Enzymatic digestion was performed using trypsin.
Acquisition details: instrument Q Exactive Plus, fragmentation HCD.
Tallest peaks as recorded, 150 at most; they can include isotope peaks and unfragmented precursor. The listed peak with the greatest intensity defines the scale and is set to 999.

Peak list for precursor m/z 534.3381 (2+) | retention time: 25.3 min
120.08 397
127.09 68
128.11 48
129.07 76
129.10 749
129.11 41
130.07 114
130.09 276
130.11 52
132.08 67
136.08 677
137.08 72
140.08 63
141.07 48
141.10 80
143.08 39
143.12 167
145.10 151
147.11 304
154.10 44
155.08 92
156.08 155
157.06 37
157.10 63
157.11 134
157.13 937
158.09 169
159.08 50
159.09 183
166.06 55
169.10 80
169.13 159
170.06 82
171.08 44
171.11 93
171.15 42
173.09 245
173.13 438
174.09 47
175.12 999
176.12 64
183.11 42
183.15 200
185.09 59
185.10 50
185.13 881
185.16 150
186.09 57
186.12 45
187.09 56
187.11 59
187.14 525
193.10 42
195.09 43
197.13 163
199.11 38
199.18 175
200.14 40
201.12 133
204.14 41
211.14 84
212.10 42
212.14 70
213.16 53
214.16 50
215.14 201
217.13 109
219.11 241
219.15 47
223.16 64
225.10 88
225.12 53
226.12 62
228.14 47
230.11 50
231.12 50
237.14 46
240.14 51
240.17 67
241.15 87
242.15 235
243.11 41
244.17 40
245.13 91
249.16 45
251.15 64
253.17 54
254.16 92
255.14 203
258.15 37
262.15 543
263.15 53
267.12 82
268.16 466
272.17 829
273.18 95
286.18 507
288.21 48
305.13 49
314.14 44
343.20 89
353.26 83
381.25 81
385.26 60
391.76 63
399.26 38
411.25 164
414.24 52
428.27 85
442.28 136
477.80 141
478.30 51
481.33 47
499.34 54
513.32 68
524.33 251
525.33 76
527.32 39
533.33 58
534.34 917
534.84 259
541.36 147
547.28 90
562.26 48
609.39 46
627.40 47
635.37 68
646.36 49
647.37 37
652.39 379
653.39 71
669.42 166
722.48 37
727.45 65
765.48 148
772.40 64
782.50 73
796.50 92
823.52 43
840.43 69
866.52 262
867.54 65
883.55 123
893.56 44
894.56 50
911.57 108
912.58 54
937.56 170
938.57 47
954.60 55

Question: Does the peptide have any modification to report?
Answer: Modifications to report: none.

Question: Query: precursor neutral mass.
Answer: 1066.662 Da, found by subtracting 1.00728 from the m/z and multiplying the difference by 2.

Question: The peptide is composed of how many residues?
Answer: It has 9 residues.

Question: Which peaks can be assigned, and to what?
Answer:
imm. R: 129.11
int AT-CO: 145.10
int AT-H2O: 155.08
y1-H2O: 157.11
a2: 157.13
y1-NH3: 158.09
int AT: 173.09
y1: 175.12
y1 M+1: 176.12
b2: 185.13
int TL-CO: 187.14
int TL-H2O: 197.13
int LQ-CO: 214.16
int TL: 215.14
int LQ: 242.15
y2-H2O: 254.16
y2-NH3: 255.14
b3-H2O: 268.16
y2: 272.17
y2 M+1: 273.18
b3: 286.18
int TLQ: 343.20
b4-H2O: 381.25
y6++: 391.76
b4: 399.26
y3-NH3: 411.25
y3: 428.27
y7++: 442.28
y8++: 477.80
y8++ M+1: 478.30
y4-NH3: 524.33
y4-NH3 M+1: 525.33
b5: 527.32
prec++: 534.34
prec++ M+1: 534.84
y4: 541.36
y5-NH3: 652.39
y5-NH3 M+1: 653.39
y5: 669.42
y6-NH3: 765.48
y6: 782.50
b7: 796.50
y7-NH3: 866.52
y7: 883.55
b8: 893.56
b8 M+1: 894.56
y8-NH3: 937.56
y8: 954.60

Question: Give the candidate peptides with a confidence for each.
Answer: IATLQIRPR, probability 99%

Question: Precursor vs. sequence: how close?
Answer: The computed m/z is 534.3378; the error is therefore +0.5 ppm.

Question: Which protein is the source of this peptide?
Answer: Malate synthase (ACCUM_0476, A0A5S4EKE7, Candidatus Accumulibacter), residues 158 to 166.

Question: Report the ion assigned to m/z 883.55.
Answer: m/z 883.55 is due to y7, that is, the last 7 residues (TLQIRPR), charge 1+.